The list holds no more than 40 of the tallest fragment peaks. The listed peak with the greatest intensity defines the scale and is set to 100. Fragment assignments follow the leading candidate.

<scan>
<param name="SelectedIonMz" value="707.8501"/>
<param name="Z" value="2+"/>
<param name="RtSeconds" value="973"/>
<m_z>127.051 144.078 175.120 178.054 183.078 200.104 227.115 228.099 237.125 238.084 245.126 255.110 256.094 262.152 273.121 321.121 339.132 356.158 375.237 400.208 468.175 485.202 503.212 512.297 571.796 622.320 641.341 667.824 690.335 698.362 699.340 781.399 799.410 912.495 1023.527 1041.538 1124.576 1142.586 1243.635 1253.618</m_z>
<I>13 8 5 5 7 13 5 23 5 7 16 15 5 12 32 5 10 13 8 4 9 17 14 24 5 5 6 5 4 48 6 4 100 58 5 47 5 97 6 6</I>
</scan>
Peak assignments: 175.12 -> y_1 +R, 262.15 -> y_2 +S, 375.24 -> y_3 +L, 512.30 -> y_4 +H, 641.34 -> y_5 +E, 698.36 -> y_6 +G, 799.41 -> y_7 +T, 400.21 -> y_7^2, 912.50 -> y_8 +I, 1041.54 -> y_9 +E, 1142.59 -> y_10 +T, 571.80 -> y_10^2, 1243.64 -> y_11 +T, 622.32 -> y_11^2, 273.12 -> b_2 +(+57.02)-NT, 503.21 -> b_4 +TE, 781.40 -> y_7-H2O, 1023.53 -> y_9-H2O, 1124.58 -> y_10-H2O, 255.11 -> b_2-H2O, 256.09 -> b_2-NH3, 356.16 -> b_3-H2O, 485.20 -> b_4-H2O, 144.08 -> a_1, 245.13 -> a_2, 699.34 -> parent-NH3^2
ID: (+57.02)-NTTEITGEHLSR
Chance of being right: 0.90
Precursor mass error: +0.6 ppm; Observed mass: 1413.686 Da; Order not shown by the fragments: none

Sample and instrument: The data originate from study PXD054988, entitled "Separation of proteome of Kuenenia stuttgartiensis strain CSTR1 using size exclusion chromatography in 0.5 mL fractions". The biological source of the sample is Candidatus Kuenenia stuttgartensis. Sample details: run type: fraction series; strain: CSTR1; material: cell extract; extract: size exclusion fraction F3 (0.5 mL); fraction: F3. The digest was prepared with trypsin. The mass spectrometer used was Orbitrap Fusion, with HCD as the fragmentation method.